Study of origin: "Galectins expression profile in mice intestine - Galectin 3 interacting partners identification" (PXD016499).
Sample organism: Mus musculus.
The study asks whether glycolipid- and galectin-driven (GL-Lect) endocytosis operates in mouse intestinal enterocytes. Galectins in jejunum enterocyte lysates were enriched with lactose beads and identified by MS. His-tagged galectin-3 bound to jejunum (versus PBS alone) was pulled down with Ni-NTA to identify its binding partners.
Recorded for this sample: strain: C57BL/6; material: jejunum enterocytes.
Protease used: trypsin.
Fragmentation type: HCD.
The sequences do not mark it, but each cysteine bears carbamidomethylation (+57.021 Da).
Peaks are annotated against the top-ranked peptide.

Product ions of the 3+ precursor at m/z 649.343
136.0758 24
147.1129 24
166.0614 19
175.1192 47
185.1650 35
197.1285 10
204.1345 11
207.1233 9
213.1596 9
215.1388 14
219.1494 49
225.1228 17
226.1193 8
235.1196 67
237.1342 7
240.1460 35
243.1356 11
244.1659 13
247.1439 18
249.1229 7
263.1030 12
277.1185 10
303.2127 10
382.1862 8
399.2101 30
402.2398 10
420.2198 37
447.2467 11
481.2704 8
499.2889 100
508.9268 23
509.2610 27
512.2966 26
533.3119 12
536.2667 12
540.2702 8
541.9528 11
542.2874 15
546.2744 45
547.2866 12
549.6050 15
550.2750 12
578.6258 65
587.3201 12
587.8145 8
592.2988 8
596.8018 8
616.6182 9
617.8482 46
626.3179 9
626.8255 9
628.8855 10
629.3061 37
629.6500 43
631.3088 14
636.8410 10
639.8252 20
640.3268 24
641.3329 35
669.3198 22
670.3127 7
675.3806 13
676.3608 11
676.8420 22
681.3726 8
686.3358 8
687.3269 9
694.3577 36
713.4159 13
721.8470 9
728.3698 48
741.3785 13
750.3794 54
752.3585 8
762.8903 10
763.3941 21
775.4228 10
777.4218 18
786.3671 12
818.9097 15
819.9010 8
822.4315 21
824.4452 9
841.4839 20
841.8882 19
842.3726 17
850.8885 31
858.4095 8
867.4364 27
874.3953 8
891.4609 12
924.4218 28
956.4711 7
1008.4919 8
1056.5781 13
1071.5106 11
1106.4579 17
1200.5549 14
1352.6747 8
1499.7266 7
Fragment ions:
- 578.6258: y15^3
- 750.3794: y13^2
- 546.2744: y14^3
- 185.1650: a2
- 867.4364: y15^2
- 147.1129: y1
- 676.8420: y12^2
- 822.4315: y6
- 818.9097: y14^2
- 741.3785: y13-H2O^2
- 675.3806: y5
- 547.2866: y4
- 891.4609: b16-H2O^2
- 447.2467: y7^2
- 303.2127: y2
- 213.1596: b2
- 626.8255: y11^2 isotope
- 626.3179: y11^2
- 540.2702: y9^2
- 1008.4919: y8
- 1352.6747: y12
- 1499.7266: y13
Hits:
- VIPHFTATADAFKEDRK, probability 0.99
Calculated monoisotopic mass: 1945.0058 Da; Matched intensity: 23%; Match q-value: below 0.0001; Source protein: Protein disulfide-isomerase A5 (Pdia5, Q921X9); Protein positions: 430-446; Taxon: Mus musculus; Observed mass: 1945.007 Da; Order taken from the database: V1-I2, A7-T8, E14-D15